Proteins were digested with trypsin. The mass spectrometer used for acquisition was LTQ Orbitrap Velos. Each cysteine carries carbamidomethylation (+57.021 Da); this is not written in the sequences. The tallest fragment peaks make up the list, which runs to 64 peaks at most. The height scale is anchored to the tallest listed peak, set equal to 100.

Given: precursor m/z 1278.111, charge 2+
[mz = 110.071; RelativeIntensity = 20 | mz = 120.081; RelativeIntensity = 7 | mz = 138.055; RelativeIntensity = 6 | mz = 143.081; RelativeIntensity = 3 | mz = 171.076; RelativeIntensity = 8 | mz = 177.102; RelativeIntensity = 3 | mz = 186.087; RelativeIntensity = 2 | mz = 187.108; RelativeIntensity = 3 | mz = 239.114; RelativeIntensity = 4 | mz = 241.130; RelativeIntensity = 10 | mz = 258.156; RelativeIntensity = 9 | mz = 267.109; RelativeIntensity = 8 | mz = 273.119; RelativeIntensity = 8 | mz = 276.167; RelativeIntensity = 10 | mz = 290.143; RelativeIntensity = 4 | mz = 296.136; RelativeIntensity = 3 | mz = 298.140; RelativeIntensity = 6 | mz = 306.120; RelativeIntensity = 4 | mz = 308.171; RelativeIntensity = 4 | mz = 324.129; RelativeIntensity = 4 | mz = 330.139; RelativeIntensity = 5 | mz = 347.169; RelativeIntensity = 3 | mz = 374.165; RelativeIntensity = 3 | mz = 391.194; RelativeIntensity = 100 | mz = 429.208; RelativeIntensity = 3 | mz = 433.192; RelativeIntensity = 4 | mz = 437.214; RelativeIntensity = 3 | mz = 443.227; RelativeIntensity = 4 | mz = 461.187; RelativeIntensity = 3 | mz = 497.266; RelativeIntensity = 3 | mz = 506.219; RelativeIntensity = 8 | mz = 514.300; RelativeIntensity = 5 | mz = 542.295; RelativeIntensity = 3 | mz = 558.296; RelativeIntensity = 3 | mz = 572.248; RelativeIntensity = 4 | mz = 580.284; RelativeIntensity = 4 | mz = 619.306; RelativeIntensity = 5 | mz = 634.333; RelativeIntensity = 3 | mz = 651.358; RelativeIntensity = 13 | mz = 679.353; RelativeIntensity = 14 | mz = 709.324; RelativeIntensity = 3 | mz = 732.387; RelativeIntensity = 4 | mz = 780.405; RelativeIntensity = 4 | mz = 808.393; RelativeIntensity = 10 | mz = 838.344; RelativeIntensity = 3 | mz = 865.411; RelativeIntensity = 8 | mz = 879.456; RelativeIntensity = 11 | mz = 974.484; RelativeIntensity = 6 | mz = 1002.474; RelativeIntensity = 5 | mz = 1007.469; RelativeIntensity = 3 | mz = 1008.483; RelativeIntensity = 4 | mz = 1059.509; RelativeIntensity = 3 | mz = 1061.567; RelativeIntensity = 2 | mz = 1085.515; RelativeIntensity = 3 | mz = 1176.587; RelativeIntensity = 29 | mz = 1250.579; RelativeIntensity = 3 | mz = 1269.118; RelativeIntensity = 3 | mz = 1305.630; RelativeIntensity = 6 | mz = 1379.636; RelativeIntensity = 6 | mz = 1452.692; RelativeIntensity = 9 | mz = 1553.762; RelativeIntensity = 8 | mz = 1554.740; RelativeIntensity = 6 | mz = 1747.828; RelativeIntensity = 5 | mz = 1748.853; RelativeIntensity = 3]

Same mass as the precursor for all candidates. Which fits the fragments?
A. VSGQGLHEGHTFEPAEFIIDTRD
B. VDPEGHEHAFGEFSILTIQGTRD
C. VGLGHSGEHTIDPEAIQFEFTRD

Result: A, VSGQGLHEGHTFEPAEFIIDTRD. Series b and y, matched ions: 21 for A, 2 for B and 2 for C.

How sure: confident, 99%
Fragment matches:
290.14  y2+
391.19  y3+
506.22  y4+
619.31  y5+
732.39  y6+
879.46  y7+
1176.59  y10+
1305.63  y11+
1452.69  y12+
1553.76  y13+
1747.83  y15+
1007.47  y17++
187.11  b2+
429.21  b5+
542.30  b6+
679.35  b7+
808.39  b8+
865.41  b9+
1002.47  b10+
1250.58  b12+
1379.64  b13+
273.12  y2-NH3+
374.17  y3-NH3+
1085.52  b11-H2O+
514.30  a6+
651.36  a7+
974.48  a10+
1269.12  p-H2O++
186.09  int. GQ
239.11  int. HT
258.16  int. TR
267.11  int. HE
296.14  int. GHT
298.14  int. EPA
306.12  int. HEG-H2O
308.17  int. GLH
324.13  int. HEG
330.14  int. SGQG
437.21  int. GLHE
461.19  int. HEGH
558.30  int. PAEFI
110.07  imm H
120.08  imm F